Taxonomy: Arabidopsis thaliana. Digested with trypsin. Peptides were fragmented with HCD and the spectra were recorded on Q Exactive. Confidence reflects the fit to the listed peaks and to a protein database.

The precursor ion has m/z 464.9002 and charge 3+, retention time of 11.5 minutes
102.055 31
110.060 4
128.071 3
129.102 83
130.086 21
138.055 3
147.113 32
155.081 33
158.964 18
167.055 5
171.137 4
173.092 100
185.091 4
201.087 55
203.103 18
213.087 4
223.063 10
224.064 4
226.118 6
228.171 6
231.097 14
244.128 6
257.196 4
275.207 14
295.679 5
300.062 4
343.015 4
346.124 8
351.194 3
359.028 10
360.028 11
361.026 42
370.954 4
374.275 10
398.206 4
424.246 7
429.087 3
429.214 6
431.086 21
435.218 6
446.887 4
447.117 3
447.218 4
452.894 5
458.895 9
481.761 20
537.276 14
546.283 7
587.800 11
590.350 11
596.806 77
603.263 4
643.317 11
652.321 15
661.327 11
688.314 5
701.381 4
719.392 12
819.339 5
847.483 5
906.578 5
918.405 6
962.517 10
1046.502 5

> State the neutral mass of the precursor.
It comes to 1391.679 Da, via (m/z − 1.00728) × 3.

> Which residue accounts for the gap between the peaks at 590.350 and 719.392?
gap=129.042; residue=glutamate (E); residue mass=129.043

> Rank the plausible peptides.
AETEDKESEVKK
Confidence: 99%
Competing matches: none

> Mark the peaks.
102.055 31 imm(E)
110.060 4 none
128.071 3 none
129.102 83 y1-H2O
130.086 21 y1-NH3
138.055 3 none
147.113 32 y1
155.081 33 none
158.964 18 none
167.055 5 none
171.137 4 none
173.092 100 a2
185.091 4 none
201.087 55 b2
203.103 18 int ET-CO
213.087 4 int ET-H2O
223.063 10 none
224.064 4 none
226.118 6 none
228.171 6 int VK
231.097 14 int ET
244.128 6 int DK
257.196 4 y2-H2O
275.207 14 y2
295.679 5 y5²⁺
300.062 4 none
343.015 4 none
346.124 8 int TED
351.194 3 y6-H2O²⁺
359.028 10 none
360.028 11 none
361.026 42 none
370.954 4 none
374.275 10 y3
398.206 4 y10³⁺
424.246 7 y7²⁺
429.087 3 none
429.214 6 none
431.086 21 none
435.218 6 none
446.887 4 none
447.117 3 none
447.218 4 none
452.894 5 none
458.895 9 prec-H2O³⁺
481.761 20 y8²⁺
537.276 14 y9-H2O²⁺
546.283 7 y9²⁺
587.800 11 y10-H2O²⁺
590.350 11 y5
596.806 77 y10²⁺
603.263 4 none
643.317 11 none
652.321 15 y11-H2O²⁺
661.327 11 y11²⁺
688.314 5 none
701.381 4 y6-H2O
719.392 12 y6
819.339 5 none
847.483 5 y7
906.578 5 none
918.405 6 none
962.517 10 y8
1046.502 5 none